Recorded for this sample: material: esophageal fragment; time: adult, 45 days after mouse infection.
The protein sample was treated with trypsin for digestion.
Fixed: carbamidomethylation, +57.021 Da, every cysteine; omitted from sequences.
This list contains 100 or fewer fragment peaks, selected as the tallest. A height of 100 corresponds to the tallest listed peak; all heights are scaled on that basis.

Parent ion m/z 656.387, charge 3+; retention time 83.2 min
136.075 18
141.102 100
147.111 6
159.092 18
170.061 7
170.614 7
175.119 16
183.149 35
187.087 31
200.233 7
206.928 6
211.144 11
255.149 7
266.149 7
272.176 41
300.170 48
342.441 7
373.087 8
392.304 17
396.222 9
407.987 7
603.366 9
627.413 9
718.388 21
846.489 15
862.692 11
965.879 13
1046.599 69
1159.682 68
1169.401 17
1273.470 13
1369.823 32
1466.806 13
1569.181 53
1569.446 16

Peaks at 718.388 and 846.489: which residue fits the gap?
The interval measures 128.101 and matches lysine (K), residue mass 128.095.

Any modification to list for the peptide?
No modification to report.

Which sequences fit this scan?
LWLANPILSLKDMALLR [0.98]

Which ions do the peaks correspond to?
  175.119 y(1)+
  603.366 y(5)+
  718.388 y(6)+
  846.489 y(7)+
  1046.599 y(9)+
  1159.682 y(10)+
  1369.823 y(12)+
  300.170 b(2)+
  272.176 a(2)+
  183.149 int PI-CO
  211.144 int PI
  396.222 int LANP
  159.092 imm. W